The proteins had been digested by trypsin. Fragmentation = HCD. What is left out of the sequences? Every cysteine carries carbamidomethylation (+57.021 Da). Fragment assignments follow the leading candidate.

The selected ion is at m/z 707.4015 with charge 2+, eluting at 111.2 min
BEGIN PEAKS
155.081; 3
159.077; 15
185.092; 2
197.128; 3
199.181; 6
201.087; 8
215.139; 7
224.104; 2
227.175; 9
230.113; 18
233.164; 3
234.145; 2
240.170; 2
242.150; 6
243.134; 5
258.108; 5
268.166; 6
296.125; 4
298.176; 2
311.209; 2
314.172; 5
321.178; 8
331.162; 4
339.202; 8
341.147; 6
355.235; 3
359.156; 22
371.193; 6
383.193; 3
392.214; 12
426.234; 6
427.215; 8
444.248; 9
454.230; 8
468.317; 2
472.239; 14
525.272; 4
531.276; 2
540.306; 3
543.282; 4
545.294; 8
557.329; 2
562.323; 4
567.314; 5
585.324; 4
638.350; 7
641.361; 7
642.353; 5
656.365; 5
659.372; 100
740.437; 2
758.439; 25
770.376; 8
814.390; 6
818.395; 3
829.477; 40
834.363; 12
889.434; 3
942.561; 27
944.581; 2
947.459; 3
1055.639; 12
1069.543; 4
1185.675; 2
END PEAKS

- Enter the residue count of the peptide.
  The peptide has 15 residues.

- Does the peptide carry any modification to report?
  No, none to report.

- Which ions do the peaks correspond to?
  659.37 is y7, 829.48 is y9, 942.56 is y10, 758.44 is y8, 359.16 is b4, 230.11 is b3, 159.08 is b2, 472.24 is b5, 1055.64 is y11, 392.21 is y4, 444.25 is a5, 227.18 is internal LL, 321.18 is y3, 545.29 is y6-NH3, 454.23 is b5-H2O, 201.09 is internal AE, 339.20 is internal PGIA, 215.14 is internal EL-CO, 641.36 is y7-H2O, 638.35 is b7-H2O, 199.18 is internal LL-CO, 426.23 is internal PGIAS, 268.17 is internal AVP, 371.19 is internal GAEL, 242.15 is internal GIA, 341.15 is b4-H2O, 567.31 is b6-H2O, 656.37 is b7, 243.13 is internal EL, 314.17 is internal AEL, 258.11 is internal GAE, 585.32 is b6, 562.32 is y6, 331.16 is a4, 155.08 is internal PG, 197.13 is internal VP, 557.33 is a6, 234.15 is y2

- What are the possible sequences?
  TGAELLAVPGIASSK - firm, 99%

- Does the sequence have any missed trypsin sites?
  No.

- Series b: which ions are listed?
  b2, b3, b4, b5, b6 and b7.